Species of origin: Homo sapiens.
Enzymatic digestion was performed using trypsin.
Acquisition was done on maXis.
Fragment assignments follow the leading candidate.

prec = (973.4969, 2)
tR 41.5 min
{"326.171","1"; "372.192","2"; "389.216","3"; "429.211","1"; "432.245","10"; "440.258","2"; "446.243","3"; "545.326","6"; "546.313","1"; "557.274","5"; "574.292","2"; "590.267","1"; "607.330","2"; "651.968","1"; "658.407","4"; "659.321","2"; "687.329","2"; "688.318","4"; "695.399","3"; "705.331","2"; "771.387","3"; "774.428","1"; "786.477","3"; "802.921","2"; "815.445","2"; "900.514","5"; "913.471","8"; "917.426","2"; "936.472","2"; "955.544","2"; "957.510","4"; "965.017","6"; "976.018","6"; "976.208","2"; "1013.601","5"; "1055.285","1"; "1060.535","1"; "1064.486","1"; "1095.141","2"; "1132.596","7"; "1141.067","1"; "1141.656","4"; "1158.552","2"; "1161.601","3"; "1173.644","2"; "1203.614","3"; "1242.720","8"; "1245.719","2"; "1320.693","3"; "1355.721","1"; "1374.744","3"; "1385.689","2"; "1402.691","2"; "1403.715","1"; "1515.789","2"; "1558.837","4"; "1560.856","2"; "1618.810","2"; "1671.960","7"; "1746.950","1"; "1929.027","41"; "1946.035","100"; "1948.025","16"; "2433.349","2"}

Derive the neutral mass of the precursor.
Computed: 1944.979 Da. Method: (m/z − 1.00728) × 2.

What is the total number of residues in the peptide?
It contains 17 residues.

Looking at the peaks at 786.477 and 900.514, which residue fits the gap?
The spacing of 114.037 matches asparagine (N), whose residue mass is 114.043.

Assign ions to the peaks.
432.245: y4, 545.326: y5, 658.407: y6, 786.477: y7, 900.514: y8, 1013.601: y9, 1141.656: y10, 1242.720: y11, 372.192: b3, 429.211: b4, 557.274: b5

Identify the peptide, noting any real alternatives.
1. (pyro)-QFLGQM(ox)TQLNQLLGEVK (prob. 0.90)